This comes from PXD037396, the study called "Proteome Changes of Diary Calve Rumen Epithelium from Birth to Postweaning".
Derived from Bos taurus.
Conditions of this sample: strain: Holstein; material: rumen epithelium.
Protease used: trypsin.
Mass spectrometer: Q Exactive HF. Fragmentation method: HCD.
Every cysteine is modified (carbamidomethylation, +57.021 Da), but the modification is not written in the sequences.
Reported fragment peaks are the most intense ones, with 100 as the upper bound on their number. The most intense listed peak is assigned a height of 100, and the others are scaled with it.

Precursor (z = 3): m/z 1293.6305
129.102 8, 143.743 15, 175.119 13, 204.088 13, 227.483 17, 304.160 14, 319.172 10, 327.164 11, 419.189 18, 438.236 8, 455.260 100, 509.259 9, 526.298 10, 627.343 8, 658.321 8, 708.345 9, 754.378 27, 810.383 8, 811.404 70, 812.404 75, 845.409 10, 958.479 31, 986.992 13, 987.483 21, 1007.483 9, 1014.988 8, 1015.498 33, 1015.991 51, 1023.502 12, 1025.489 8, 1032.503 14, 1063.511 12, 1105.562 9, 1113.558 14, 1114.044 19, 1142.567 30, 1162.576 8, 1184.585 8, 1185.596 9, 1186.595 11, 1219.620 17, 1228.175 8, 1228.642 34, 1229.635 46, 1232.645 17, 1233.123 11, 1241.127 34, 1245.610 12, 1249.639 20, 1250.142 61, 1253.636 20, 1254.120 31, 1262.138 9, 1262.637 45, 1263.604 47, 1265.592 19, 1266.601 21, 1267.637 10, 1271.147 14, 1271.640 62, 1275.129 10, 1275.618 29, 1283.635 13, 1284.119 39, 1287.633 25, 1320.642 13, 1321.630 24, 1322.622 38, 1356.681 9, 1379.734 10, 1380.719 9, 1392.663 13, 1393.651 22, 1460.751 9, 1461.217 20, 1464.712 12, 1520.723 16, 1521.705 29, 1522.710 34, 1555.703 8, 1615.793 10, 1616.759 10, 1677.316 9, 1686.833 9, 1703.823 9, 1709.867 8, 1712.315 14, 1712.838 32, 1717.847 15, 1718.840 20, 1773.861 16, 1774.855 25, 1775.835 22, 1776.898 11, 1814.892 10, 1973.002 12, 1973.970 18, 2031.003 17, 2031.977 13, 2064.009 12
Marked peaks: {"y4": 455.260, "y5": 526.298, "y6": 627.343, "y11": 1113.558, "y14": 1356.681, "y21": 2064.009, "y21^2+": 1032.503, "y26^2+": 1253.636, "b8": 845.409, "b9": 958.479, "b11": 1142.567, "b16": 1615.793, "b17": 1686.833, "b18": 1814.892, "b22^2+": 1114.044, "b23^2+": 1162.576, "b35^2+": 1712.315, "y1-18": 129.102, "y4-17": 438.236, "y21-18^2+": 1023.502, "y33-17^2+": 1616.759, "y36-17^2+": 1774.855, "b35-17^2+": 1703.823, "parent-17^3+": 1287.633}
Sequence: KPSSQTSELPSETSGVAKPEEGPPTGSVSGNDITAPPNK as its M+1 isotope
P(correct): 85%
Close rivals: none found
Monoisotopic mass: 3876.8865 Da
Cleavages seen: 14 of 38
From protein: Microtubule-associated protein 4 (MAP4, P36225)
Position in protein: 600-638
Organism: Bos taurus
Neutral mass: 3877.870 Da (M+1 peak)